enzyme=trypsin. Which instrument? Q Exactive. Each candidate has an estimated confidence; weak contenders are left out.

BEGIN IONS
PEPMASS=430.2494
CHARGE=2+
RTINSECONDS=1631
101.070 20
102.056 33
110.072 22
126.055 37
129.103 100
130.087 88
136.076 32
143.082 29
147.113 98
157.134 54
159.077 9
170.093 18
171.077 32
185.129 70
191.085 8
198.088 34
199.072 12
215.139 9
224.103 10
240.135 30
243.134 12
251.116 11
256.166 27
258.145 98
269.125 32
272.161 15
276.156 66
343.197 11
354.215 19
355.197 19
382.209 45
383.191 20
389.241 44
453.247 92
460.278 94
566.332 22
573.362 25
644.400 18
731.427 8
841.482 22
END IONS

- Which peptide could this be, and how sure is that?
  QSALALEK - secure, 99%

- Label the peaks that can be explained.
  101.070 = a1, 102.056 = E immonium, 129.103 = y1-H2O, 130.087 = y1-NH3, 147.113 = y1, 157.134 = internal AL-CO, 159.077 = internal SA, 185.129 = internal AL, 198.088 = b2-H2O, 199.072 = b2-NH3, 215.139 = internal LE-CO, 243.134 = internal LE, 256.166 = internal ALA, 258.145 = y2-H2O, 269.125 = b3-H2O, 272.161 = internal SAL, 276.156 = y2, 343.197 = internal SALA, 382.209 = b4-H2O, 383.191 = b4-NH3, 389.241 = y3, 453.247 = b5-H2O, 460.278 = y4, 566.332 = b6-H2O, 573.362 = y5, 644.400 = y6, 731.427 = y7

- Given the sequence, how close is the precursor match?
  The theoretical m/z is 430.2478, which gives an error of +3.7 ppm.